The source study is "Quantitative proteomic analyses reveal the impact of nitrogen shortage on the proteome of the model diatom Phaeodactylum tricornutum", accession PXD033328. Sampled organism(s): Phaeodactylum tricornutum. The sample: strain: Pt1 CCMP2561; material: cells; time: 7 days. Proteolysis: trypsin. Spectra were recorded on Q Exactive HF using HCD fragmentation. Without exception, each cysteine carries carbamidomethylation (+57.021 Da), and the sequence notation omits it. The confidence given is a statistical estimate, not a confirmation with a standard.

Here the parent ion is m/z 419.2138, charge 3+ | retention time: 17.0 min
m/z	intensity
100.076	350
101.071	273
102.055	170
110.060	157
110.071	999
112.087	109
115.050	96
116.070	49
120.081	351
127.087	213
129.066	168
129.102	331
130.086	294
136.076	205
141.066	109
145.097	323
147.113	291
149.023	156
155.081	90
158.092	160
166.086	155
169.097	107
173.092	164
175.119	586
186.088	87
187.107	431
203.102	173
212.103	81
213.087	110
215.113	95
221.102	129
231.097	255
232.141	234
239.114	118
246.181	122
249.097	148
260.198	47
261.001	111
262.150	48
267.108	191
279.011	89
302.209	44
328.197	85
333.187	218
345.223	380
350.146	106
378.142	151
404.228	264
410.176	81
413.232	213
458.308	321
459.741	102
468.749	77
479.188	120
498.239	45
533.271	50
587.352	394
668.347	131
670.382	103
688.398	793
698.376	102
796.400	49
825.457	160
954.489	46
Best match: ATEEHTEILGR
Est. probability: 0.99
PTMs: none | Molecular formula: C52H86N16O20 | Mass error: -0.7 ppm | Backbone bonds with an ion: 8 of 10
Peak labels: 110.071 [imm. H], 688.398 [y6], 175.119 [y1], 587.352 [y5], 345.223 [y3], 145.097 [a2], 458.308 [y4], 404.228 [y7-H2O 2+], 231.097 [TE internal], 232.141 [y2], 413.232 [y7 2+], 267.108 [EH internal], 203.102 [TE-CO internal], 102.055 [imm. E], 173.092 [b2], 825.457 [y7], 158.092 [y1-NH3], 249.097 [EH-H2O internal], 221.102 [HT-H2O internal], 239.114 [HT internal], 213.087 [TE-H2O internal], 112.087 [imm. R-NH3], 670.382 [y6-H2O], 215.113 [y2-NH3], 155.081 [b2-H2O], 328.197 [y3-NH3], 468.749 [y8-H2O 2+], 533.271 [y9-H2O 2+]